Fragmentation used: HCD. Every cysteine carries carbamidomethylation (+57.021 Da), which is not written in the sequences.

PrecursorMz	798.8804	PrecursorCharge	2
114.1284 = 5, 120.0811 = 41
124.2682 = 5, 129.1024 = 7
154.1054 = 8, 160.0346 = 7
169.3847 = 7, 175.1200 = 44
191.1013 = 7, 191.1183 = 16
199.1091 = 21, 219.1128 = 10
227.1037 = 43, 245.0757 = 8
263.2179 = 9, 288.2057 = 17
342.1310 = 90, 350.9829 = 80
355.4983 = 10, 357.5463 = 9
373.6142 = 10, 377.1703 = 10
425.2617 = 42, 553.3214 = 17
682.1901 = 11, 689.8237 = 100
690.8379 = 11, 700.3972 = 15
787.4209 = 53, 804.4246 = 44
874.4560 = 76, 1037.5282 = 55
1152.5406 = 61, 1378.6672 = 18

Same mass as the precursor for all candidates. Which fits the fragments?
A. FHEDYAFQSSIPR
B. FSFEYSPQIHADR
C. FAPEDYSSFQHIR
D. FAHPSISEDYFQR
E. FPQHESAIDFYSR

Option: C; peptide: FAPEDYSSFQHIR.

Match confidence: 99%
Marked peaks: 120.08: F immonium, 175.12: y1, 191.12: a2, 199.11: internal-PE-CO, 219.11: b2, 227.10: internal-PE, 245.08: internal-ED, 288.21: y2, 342.13: internal-PED, 425.26: y3, 553.32: y4, 689.82: y11²⁺, 700.40: y5, 787.42: y6, 874.46: y7, 1037.53: y8, 1152.54: y9